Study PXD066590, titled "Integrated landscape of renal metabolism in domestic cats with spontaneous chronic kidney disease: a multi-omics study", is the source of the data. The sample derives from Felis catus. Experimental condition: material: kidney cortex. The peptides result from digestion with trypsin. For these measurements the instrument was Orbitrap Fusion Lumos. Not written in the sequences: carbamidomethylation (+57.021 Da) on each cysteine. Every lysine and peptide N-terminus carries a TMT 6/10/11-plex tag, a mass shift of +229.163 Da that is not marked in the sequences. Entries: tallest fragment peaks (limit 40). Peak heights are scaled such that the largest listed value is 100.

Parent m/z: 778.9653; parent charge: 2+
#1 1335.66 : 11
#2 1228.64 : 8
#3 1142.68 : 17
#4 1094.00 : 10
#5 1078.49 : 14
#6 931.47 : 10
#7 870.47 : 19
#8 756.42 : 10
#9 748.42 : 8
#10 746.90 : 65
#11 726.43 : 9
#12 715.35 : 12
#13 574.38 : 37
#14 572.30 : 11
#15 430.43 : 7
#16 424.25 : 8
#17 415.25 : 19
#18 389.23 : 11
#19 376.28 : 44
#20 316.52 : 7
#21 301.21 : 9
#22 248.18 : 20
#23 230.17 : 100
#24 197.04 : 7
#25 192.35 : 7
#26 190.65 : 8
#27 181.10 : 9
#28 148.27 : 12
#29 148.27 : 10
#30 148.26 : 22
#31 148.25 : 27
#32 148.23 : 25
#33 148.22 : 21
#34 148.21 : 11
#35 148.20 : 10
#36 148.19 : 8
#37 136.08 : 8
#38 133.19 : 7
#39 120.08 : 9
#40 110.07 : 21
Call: ANPMLNLPTK, 99%
Elemental formula: C64[13C]8H123N15[15N]2O18S
Theoretical neutral mass: 1555.9162 Da
Explained intensity: 37%
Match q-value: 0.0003
Source protein: Cadherin domain-containing protein (CDHR2, A0ABI7ZII5)
Location: 1248-1257
Protein's organism: Felis catus
Neutral mass: 1555.916 Da
Residues the ladder does not order: P3-L5, P8-T9
Annotation: [(230.17, "tag ion"), (301.21, "b1"), (376.28, "y1"), (415.25, "b2"), (574.38, "y3"), (756.42, "b5"), (870.47, "b6"), (1142.68, "y8")]